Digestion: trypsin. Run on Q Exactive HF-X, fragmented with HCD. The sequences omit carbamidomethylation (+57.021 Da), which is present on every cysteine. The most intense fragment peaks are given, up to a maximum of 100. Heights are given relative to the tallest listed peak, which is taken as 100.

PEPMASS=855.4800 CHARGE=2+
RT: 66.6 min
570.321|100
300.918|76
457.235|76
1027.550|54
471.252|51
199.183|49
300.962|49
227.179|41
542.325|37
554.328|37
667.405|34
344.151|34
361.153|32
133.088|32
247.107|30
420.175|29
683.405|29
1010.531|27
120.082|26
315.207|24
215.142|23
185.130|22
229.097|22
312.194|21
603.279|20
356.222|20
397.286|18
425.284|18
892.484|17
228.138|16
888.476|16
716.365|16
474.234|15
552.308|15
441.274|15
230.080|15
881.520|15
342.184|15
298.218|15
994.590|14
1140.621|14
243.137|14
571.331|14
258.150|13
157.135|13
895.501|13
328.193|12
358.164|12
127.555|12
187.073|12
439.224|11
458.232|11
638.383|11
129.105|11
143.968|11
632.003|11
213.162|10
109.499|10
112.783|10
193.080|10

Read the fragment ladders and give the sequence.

The precursor m/z of 855.4800 at charge 2+ translates to a neutral mass of 1708.945 Da.

y series, C-terminal residue first, counted from water plus a proton (19.018):
y2 247.107: +228.089 = perhaps M + P, or N + N (order unknown)
y3 361.153: +114.046 = N
y4 474.234: +113.081 = L/I
y5 603.279: +129.045 = E
y6 716.365: +113.086 = L/I
y 1027.550: +311.185 = unidentified residues
y 1140.621: +113.071 = L/I
Step from the last y ion to MH+: 569.33 = unidentified residues

The b-ion series, read from the N-terminus, with a start of 1.007 (one proton):
b2 227.179: +226.172 = a mass that would fit L/I + L/I
b3 356.222: +129.043 = E
b4 471.252: +115.030 = D
b5 570.321: +99.069 = V
b6 683.405: +113.084 = L/I
b8 881.520: +198.115 = perhaps P + T (order unknown)
b9 994.590: +113.070 = L/I

Together the steps give [226.172]EDVL[198.115]LLELN[228.089], with each open stretch written as its mass. Read L as L or I.

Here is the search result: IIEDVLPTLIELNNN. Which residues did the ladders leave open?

226.172 Da is II, whose residues add up to 226.168.
198.115 Da is PT, whose residues add up to 198.100.
228.089 Da is NN, whose residues add up to 228.086.
Whole peptide: calculated 1708.925 Da, measured 1708.945.

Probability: 0.99
Assignments:
  199.183 a2
  227.179 b2
  229.097 y2-H2O
  230.080 y2-NH3
  247.107 y2
  312.194 int. LPT
  328.193 int. DVL
  342.184 int. LNN
  344.151 int. EDV
  356.222 b3
  358.164 int. IED
  361.153 y3
  425.284 int. LPTL
  457.235 int. IEDV
  471.252 b4
  474.234 y4
  542.325 a5
  552.308 b5-H2O
  554.328 int. PTLIE
  570.321 b5
  603.279 y5
  683.405 b6
  716.365 y6
  881.520 b8
  994.590 b9
  1010.531 y9-NH3
  1027.550 y9
  1140.621 y10